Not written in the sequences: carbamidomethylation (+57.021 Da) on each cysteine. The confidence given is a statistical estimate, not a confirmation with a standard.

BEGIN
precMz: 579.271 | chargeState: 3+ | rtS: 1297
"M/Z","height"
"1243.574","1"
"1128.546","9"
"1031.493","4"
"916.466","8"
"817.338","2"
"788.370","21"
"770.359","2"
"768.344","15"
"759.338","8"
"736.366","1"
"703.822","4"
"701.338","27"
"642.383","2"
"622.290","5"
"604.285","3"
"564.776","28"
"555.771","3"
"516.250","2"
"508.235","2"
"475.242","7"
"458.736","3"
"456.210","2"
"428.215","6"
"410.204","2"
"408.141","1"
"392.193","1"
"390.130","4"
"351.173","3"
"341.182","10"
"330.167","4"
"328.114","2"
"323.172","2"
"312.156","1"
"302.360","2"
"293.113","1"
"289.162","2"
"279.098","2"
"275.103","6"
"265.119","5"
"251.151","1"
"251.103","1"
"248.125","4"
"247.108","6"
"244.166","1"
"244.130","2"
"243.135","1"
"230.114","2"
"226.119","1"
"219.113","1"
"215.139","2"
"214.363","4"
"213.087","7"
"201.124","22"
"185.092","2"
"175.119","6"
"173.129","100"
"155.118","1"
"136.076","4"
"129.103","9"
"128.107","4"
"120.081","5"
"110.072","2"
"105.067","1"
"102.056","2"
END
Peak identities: 175.12 is y(1)+ +R, 289.16 is y(2)+ +N, 475.24 is y(3)+ +W, 604.29 is y(4)+ +E, 701.34 is y(5)+ +P, 351.17 is y(5)++, 788.37 is y(6)+ +S, 916.47 is y(7)+ +K, 458.74 is y(7)++, 1031.49 is y(8)+ +D, 516.25 is y(8)++, 1128.55 is y(9)+ +P, 564.78 is y(9)++, 1243.57 is y(10)+ +D, 622.29 is y(10)++, 703.82 is y(11)++ +Y, 768.34 is y(12)++ +E, 201.12 is b(2)+ +SI, 330.17 is b(3)+ +E, 770.36 is y(6)-H2O+, 555.77 is y(9)-H2O++, 759.34 is y(12)-H2O++, 312.16 is b(3)-H2O+, 173.13 is a(2)+, 185.09 is SP internal, 213.09 is DP internal, 215.14 is IE-CO internal, 243.14 is IE internal, 244.13 is DK internal, 251.10 is YD-CO internal, 265.12 is EY-CO internal, 275.10 is EY-H2O internal, 279.10 is YD internal, 293.11 is EY internal, 328.11 is DPD internal, 341.18 is PDK internal, 390.13 is EYD-H2O internal, 408.14 is EYD internal, 428.22 is PDKS internal, 456.21 is DPDK internal, 102.06 is immonium E, 136.08 is immonium Y
Leading candidate: SIEYDPDKSPEWNR
Posterior probability: 0.99
Mods: none
Molecular formula: C76H110N20O27
Calculated monoisotopic mass: 1734.7849 Da
Cleavages seen: 12 of 13
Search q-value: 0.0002
Precursor neutral mass: 1734.791 Da
Termini: one end was not made by the enzyme
Stretches of unproven order: S1-I2

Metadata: The analysed material came from Legionella pneumophila. Protease: trypsin. Acquisition details: instrument Q Exactive, fragmentation HCD.